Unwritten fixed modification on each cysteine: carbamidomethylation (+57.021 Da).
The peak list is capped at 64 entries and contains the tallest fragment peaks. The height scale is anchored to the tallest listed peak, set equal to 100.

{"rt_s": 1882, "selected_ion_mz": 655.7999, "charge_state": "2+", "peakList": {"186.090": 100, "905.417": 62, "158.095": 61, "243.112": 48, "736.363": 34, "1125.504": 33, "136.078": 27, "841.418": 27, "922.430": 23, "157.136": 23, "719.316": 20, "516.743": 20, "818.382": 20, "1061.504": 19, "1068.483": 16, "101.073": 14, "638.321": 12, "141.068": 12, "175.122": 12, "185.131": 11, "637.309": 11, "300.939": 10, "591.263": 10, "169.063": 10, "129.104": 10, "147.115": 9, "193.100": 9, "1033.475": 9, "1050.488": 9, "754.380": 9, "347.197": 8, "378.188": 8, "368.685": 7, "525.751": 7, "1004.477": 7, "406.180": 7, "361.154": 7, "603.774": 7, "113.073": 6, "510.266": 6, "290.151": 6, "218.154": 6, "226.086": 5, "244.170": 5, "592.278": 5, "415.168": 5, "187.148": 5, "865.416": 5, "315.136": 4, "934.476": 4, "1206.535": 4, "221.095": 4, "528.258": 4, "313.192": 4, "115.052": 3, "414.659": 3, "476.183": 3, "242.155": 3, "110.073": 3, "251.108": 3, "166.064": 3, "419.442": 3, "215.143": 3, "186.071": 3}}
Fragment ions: y1-H2O = 129.104 | immonium Y = 136.078 | y1 = 147.115 | a2 = 158.095 | b2-NH3 = 169.063 | b2 = 186.090 | int GY-CO = 193.100 | int GY = 221.095 | b3-NH3 = 226.086 | b3 = 243.112 | int YS = 251.108 | y3 = 347.197 | b4 = 406.180 | b5-NH3 = 476.183 | b6 = 592.278 | y7 = 719.316 | y8-CH4SO = 754.380 | y8 = 818.382 | y9-CH4SO = 841.418 | y9 = 905.417 | y10-CH4SO = 1004.477 | y11-CH4SO = 1061.504 | y10 = 1068.483 | y11 = 1125.504
Leading candidate: NAGYSVD[Dehydrated]GAM[Oxidation]AEK (85%)
Molecular formula: C54H83N15O21S | Calculated mass: 1309.5609 Da | Cleavages seen: 7 of 12 | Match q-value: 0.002 | Order not shown by the fragments: N1-A2, D7-M10, A11-E12

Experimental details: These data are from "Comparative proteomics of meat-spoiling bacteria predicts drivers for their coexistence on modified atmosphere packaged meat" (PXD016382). Sample conditions: material: bacterial cells; medium: meat simulation medium; time: exponential growth phase. Protease for the digest: trypsin. The measurements used Q Exactive HF-X as the mass spectrometer and HCD for fragmentation.